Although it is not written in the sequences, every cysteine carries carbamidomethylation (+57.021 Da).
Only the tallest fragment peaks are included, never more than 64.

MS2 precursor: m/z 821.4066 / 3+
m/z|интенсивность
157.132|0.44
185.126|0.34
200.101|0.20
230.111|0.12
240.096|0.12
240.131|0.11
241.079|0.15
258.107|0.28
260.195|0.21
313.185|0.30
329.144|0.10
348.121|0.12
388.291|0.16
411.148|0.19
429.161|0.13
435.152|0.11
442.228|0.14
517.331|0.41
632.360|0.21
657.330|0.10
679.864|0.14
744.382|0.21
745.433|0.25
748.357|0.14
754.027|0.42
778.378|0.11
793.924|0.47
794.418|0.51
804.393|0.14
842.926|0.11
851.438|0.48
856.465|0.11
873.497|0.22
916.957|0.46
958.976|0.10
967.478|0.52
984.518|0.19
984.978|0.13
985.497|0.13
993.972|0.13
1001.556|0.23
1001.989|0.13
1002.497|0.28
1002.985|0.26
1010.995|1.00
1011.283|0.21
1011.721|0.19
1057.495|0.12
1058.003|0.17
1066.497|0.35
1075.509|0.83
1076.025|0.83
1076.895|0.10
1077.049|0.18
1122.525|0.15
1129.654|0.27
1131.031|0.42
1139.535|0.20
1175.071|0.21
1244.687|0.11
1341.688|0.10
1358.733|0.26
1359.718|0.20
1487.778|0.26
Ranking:
1. LAQESTMDVENDKQQLDEKLK 99%
Error: -1.1 ppm
Cleavages seen: 19 of 20
Protein match: Myosin-1 (Myh1, Q5SX40)
Residues: 1068-1088
Organism: Mus musculus
Neutral mass: 2461.198 Da
Fragment matches:
157.132 a2
185.126 b2
200.101 internal-AQ
230.111 internal-QE-CO
240.096 internal-QE-H2O
258.107 internal-QE
260.195 y2
313.185 b3
329.144 internal-AQE
348.121 internal-TMD
388.291 y3
435.152 internal-STMD
442.228 b4
517.331 y4
632.360 y5
679.864 y11²⁺
744.382 y12²⁺
745.433 y6
793.924 y13²⁺
794.418 y13²⁺+i
842.926 y14-NH3²⁺
851.438 y14²⁺
856.465 y7-NH3
873.497 y7
916.957 y15²⁺
958.976 y16-NH3²⁺
967.478 y16²⁺
984.518 y8-NH3
1001.556 y8
1001.989 y17-H2O²⁺
1002.497 y17-NH3²⁺
1010.995 y17²⁺
1066.497 y18-H2O²⁺
1075.509 y18²⁺
1129.654 y9
1131.031 y19-NH3²⁺
1139.535 y19²⁺
1175.071 y20²⁺
1244.687 y10
1341.688 y11-NH3
1358.733 y11
1487.778 y12

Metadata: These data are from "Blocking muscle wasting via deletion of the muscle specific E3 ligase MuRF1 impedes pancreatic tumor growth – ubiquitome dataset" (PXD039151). The sample comes from Mus musculus. Experimental condition: material: tibialis anterior muscle (pooled); extract: diGly (K-ε-GG) ubiquitin remnant peptide enrichment. Protein cleavage by trypsin. Instrument = Orbitrap Fusion Lumos; fragmentation = HCD.